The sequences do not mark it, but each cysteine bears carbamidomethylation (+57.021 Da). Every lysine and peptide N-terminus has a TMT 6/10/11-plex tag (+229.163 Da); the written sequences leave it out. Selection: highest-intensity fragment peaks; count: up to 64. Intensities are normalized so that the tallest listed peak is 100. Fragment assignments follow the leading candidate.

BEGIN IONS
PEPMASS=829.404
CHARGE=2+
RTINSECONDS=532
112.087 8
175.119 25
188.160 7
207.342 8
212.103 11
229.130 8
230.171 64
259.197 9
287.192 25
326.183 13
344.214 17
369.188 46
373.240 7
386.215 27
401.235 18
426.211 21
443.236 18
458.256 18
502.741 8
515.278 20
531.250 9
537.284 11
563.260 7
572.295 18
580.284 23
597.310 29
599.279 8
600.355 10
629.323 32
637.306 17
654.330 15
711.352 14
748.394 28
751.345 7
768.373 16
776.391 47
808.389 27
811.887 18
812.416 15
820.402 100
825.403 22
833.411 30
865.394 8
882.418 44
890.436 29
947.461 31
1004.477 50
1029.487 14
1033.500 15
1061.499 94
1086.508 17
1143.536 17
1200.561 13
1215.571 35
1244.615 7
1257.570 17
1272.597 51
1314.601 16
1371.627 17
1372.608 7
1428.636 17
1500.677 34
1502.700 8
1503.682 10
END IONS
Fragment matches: 112.087: Imm-R-NH3, 175.119: y1, 212.103: internal-GGP, 230.171: whole tag, 259.197: a1, 287.192: b1, 344.214: b2, 369.188: y4-NH3, 373.240: a3, 386.215: y4, 401.235: b3, 426.211: y5-NH3, 443.236: y5, 458.256: b4, 515.278: b5, 572.295: b6, 580.284: y7-NH3, 597.310: y7, 629.323: b7, 637.306: y8-NH3, 654.330: y8, 711.352: y9, 748.394: a8, 751.345: y10-NH3, 768.373: y10, 776.391: b8, 820.402: parent-H2O(2+), 825.403: y11, 833.411: b9, 865.394: y12-NH3, 882.418: y12, 890.436: b10, 947.461: b11, 1004.477: b12, 1029.487: y13, 1033.500: a13, 1061.499: b13, 1086.508: y14, 1143.536: y15, 1200.561: y16, 1215.571: b15, 1257.570: y17, 1272.597: b16, 1314.601: y18, 1371.627: y19
What it could be:
1. GGGGGGGFGGGGGPGGPGGR: 99%
Mods: only the fixed ones; Intensity explained: 84%; Bond coverage: 16 of 19; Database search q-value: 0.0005; Protein match: Uncharacterized protein (CHLRE_09g408200v5, A8J4I2); Position in protein: 81-100; Species: Chlamydomonas reinhardtii

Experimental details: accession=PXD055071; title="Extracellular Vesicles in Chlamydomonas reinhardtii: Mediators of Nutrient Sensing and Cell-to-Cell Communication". In terms of species, the sample is from Chlamydomonas reinhardtii. Sample details: material: extracellular vesicles from culture medium. Peptides were generated by digestion with trypsin. Which instrument and fragmentation? Orbitrap Fusion and HCD.